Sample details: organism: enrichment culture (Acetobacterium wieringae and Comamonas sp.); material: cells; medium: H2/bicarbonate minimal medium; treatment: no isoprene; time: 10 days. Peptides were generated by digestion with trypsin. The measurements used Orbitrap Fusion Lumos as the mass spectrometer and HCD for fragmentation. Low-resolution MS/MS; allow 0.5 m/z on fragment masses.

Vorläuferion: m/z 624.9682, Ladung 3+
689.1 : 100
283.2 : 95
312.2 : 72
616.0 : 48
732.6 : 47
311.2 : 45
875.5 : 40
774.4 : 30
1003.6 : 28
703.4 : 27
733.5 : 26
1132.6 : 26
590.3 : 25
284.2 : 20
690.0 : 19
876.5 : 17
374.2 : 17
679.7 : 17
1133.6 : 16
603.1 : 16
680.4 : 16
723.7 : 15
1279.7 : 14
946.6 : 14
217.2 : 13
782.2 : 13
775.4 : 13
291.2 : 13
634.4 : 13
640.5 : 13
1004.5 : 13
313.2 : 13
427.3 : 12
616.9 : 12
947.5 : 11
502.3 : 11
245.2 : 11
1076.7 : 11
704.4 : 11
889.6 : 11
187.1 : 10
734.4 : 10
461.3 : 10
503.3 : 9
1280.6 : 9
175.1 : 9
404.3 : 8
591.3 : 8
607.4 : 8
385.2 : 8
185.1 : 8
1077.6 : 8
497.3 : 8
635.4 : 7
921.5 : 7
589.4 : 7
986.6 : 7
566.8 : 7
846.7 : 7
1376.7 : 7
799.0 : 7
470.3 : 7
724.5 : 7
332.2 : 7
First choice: YFVSPFEQTALYDHR
Certainty: 99%
Calculated mass: 1871.8842 Da
Error: -0.8 ppm
Backbone bonds with an ion: 13 of 14
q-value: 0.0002
Precursor neutral mass: 1871.883 Da
Matched peaks: 175.1 [y(1)], 283.2 [a(2)], 311.2 [b(2)], 312.2 [y(2)], 427.3 [y(3)], 497.3 [b(4)], 502.3 [y(8)^2], 566.8 [y(9)^2], 590.3 [y(4)], 591.3 [y(4) 13C], 640.5 [y(10)^2], 689.1 [y(11)^2], 703.4 [y(5)], 704.4 [y(5) 13C], 732.6 [y(12)^2], 774.4 [y(6)], 775.4 [y(6) 13C], 782.2 [y(13)^2], 846.7 [y(14)-H2O^2], 875.5 [y(7)], 876.5 [y(7) 13C], 986.6 [y(8)-NH3], 1003.6 [y(8)], 1004.5 [y(8) 13C], 1132.6 [y(9)], 1133.6 [y(9) 13C], 1279.7 [y(10)], 1280.6 [y(10) 13C], 1376.7 [y(11)]